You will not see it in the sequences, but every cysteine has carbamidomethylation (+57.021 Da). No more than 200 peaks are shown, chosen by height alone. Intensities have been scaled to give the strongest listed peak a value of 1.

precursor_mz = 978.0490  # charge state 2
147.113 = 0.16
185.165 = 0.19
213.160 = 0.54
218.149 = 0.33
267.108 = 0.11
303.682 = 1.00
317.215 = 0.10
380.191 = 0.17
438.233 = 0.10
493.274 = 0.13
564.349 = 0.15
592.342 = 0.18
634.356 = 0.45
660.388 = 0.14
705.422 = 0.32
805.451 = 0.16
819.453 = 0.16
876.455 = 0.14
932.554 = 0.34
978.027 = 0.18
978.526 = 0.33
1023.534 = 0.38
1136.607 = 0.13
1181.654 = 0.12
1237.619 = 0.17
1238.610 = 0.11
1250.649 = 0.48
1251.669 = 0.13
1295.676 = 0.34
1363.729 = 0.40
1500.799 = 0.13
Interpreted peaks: 147.113 = y1, 218.149 = y2, 317.215 = y3, 660.388 = y6, 876.455 = y8, 1023.534 = y9, 1136.607 = y10, 1250.649 = y11, 1363.729 = y12, 1500.799 = y13, 213.160 = b2, 592.342 = b5, 705.422 = b6, 819.453 = b7, 932.554 = b8, 1295.676 = b11, 185.165 = a2, 564.349 = a5, 267.108 = internal-EH, 380.191 = internal-IEH, 493.274 = internal-LIEH
Candidate sequences:
1. VLIEHLNLFTDLTEVAK, 99%
Formula: C90H147N21O27
Mass error: +3.0 ppm
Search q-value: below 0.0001
Taxon: Streptococcus mutans
Residues the ladder does not order: V1-L2, I3-E4, T10-D11, L12-E14

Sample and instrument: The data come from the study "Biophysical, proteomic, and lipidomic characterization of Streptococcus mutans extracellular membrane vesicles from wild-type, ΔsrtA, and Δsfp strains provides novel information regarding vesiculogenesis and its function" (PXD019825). Sample species: Streptococcus mutans serotype C. Recorded for this sample: material: cytoplasmic membrane; medium: Terleckyj defined medium; genotype: wild type. For digestion, trypsin was used. The instrument was Q Exactive HF.